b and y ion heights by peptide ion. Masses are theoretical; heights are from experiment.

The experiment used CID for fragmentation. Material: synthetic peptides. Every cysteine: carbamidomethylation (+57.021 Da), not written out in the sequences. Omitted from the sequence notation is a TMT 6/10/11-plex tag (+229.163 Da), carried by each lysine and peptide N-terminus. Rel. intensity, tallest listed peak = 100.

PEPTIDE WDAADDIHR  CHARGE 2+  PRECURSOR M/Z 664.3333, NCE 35
    312.178   3 <y2>
    416.250   7 <b1>
    425.262   72 <y3>
    531.276   48 <b2>
    540.289   53 <y4>
    577.277   4 <b8 2+>
    602.314   6 <b3>
    655.316   37 <y5>
    673.351   4 <b4>
    726.353   3 <y6>
    788.378   63 <b5>
    797.390   42 <y7>
    903.405   100 <b6>
    912.417   14 <y8>
    1016.489   16 <b7>
    1153.548   21 <b8>

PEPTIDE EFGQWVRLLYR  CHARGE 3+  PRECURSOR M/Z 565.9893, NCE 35
    175.119   11 <y1>
    338.182   8 <y2>
    359.213   12 <b1>
    360.729   2 <y5 2+>
    410.264   3 <y6 2+>
    451.266   12 <y3>
    503.303   3 <y7 2+>
    506.281   9 <b2>
    564.350   1 <y4>
    595.843   4 <y9 2+>
    623.351   19 <b8 2+>
    669.378   42 <y10 2+>
    679.893   78 <b9 2+>
    691.361   41 <b4>
    761.424   100 <b10 2+>
    819.520   1 <y6>
    877.441   13 <b5>
    976.509   3 <b6>

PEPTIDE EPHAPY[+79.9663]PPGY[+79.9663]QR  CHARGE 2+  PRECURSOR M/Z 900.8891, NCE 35
    303.178   2 <y2>
    359.213   53 <b1>
    456.266   2 <b2>
    502.726   1 <b6 2+>
    546.207   5 <y3>
    551.252   2 <b7 2+>
    569.212   2 <y8 2+>
    593.324   38 <b3>
    603.229   4 <y4>
    604.730   2 <y9 2+>
    628.289   2 <b9 2+>
    664.362   100 <b4>
    673.260   4 <y10 2+>
    700.281   7 <y5>
    721.786   8 <y11 2+>
    749.804   2 <b10 2+>
    761.414   5 <b5>
    797.334   76 <y6>
    813.833   8 <b11 2+>
    1004.444   41 <b6>
    1040.364   20 <y7>
    1101.497   2 <b7>
    1137.417   76 <y8>
    1208.454   21 <y9>
    1255.571   3 <b9>
    1345.513   15 <y10>
    1442.565   45 <y11>
    1498.601   4 <b10>
    1626.659   4 <b11>

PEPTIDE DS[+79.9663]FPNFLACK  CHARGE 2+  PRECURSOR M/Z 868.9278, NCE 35
    345.197   36 <b1>
    376.276   10 <y1>
    512.195   10 <b2>
    536.306   21 <y2>
    607.344   23 <y3>
    613.334   1 <y8 2+>
    659.264   4 <b3>
    696.833   1 <y9 2+>
    720.428   15 <y4>
    756.317   2 <b4>
    981.539   3 <y6>
    1017.428   5 <b6>
    1078.592   100 <y7>
    1130.512   11 <b7>
    1201.549   7 <b8>
    1225.660   69 <y8>
    1361.580   4 <b9>
    1392.658   17 <y9>

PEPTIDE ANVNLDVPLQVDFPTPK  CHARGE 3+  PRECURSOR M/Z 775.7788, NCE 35
    336.218   4 <y4 2+>
    376.276   3 <y1>
    409.752   4 <y5 2+>
    473.328   22 <y2>
    514.319   1 <b3>
    516.800   1 <y7 2+>
    574.376   4 <y3>
    580.829   1 <y8 2+>
    628.362   1 <b4>
    671.429   74 <y4>
    685.898   32 <y10 2+>
    735.432   1 <y11 2+>
    741.446   3 <b5>
    818.497   10 <y5>
    856.473   7 <b6>
    933.524   17 <y6>
    955.541   100 <b7>
    1032.593   5 <y7>
    1165.678   4 <b9>
    1293.736   3 <b10>
    1370.788   1 <y10>
    1392.805   1 <b11>
    1507.832   3 <b12>
    1654.900   3 <b13>

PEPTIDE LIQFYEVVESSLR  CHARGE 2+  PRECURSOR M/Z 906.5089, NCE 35
    288.203   2 <y2>
    343.254   68 <b1>
    375.235   3 <y3>
    456.338   60 <b2>
    462.267   54 <y4>
    584.397   72 <b3>
    591.310   15 <y5>
    690.378   21 <y6>
    731.465   55 <b4>
    789.446   52 <y7>
    894.529   20 <b5>
    918.489   26 <y8>
    1023.571   81 <b6>
    1081.552   66 <y9>
    1122.640   61 <b7>
    1221.708   40 <b8>
    1228.621   82 <y10>
    1350.751   54 <b9>
    1356.679   97 <y11>
    1437.783   9 <b10>
    1469.763   100 <y12>
    1524.815   3 <b11>
    1637.899   6 <b12>

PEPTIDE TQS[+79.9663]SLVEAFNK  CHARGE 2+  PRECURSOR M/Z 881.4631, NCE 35
    331.218   11 <b1>
    376.276   53 <y1>
    459.276   24 <b2>
    468.771   5 <y6 2+>
    490.319   20 <y2>
    626.275   4 <b3>
    637.387   40 <y3>
    652.328   8 <y9 2+>
    708.424   78 <y4>
    713.307   3 <b4>
    716.358   7 <y10 2+>
    826.391   26 <b5>
    837.467   100 <y5>
    925.459   42 <b6>
    936.535   60 <y6>
    1049.619   18 <y7>
    1054.502   36 <b7>
    1125.539   18 <b8>
    1136.651   95 <y8>
    1272.607   11 <b9>
    1303.650   8 <y9>
    1386.650   16 <b10>
    1431.708   4 <y10>

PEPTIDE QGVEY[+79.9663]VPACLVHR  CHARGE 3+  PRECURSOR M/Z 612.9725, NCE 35
    175.119   4 <y1>
    312.178   12 <y2>
    342.684   6 <y5 2+>
    358.229   9 <b1>
    378.203   4 <y6 2+>
    411.246   14 <y3>
    415.250   6 <b2>
    426.729   90 <y7 2+>
    476.263   10 <y8 2+>
    514.319   32 <b3>
    524.330   23 <y4>
    597.778   47 <y9 2+>
    643.361   51 <b4>
    662.299   3 <y10 2+>
    684.361   35 <y5>
    711.834   2 <y11 2+>
    740.344   9 <y12 2+>
    755.398   20 <y6>
    831.899   20 <b12 2+>
    852.451   100 <y7>
    886.391   43 <b5>
    951.519   6 <y8>
    985.459   60 <b6>
    1153.549   3 <b8>
    1525.732   1 <b11>